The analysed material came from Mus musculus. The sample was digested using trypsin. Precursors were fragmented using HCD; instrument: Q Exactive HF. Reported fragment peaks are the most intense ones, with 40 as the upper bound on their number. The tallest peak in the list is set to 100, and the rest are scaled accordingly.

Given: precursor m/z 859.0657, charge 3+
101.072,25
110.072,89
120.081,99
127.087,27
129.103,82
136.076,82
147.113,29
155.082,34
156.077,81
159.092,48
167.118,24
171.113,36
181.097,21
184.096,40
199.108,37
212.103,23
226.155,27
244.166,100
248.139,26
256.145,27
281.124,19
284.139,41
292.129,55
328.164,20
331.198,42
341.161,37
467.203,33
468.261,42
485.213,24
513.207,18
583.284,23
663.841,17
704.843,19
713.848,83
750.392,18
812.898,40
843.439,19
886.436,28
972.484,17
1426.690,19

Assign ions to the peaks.
y1 +K (147.11), y2 +P (244.17), y3 +S (331.20), y4 +H (468.26), y5 +D (583.28), y7 +FI (843.44), y8 +E (972.48), y11 +PEK[Succinyl] (1426.69), y11 2+ (713.85), y13 2+ +PT (812.90), y14 2+ +F (886.44), b5 (513.21), y1-H2O (129.10), y2-H2O (226.16), y11-H2O 2+ (704.84), a5 (485.21), int GP-CO (127.09), int GP (155.08), int PT-CO (171.11), int PT-H2O (181.10), int PT (199.11), int PW-CO (256.15), int PW (284.14), int YQ (292.13), int GPW (341.16), imm(Q) (101.07), imm(H) (110.07), imm(F) (120.08), imm(Y) (136.08), imm(W) (159.09)

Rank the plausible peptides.
GDGPWYQFPTPEK[Succinyl]EFIDHSPK [almost certain, 99%]

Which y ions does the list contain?
y1, y2, y3, y4, y5, y7, y8, y11, y13 and y14.

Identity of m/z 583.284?
The peak at m/z 583.284 comes from y5, that is, the last 5 residues (DHSPK), charge 1+.

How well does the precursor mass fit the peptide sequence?
+1.9 ppm, based on a calculated m/z of 859.0640.

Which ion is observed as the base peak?
The peak at m/z 244.166 belongs to y2, i.e. the last 2 residues (PK), charge 1+.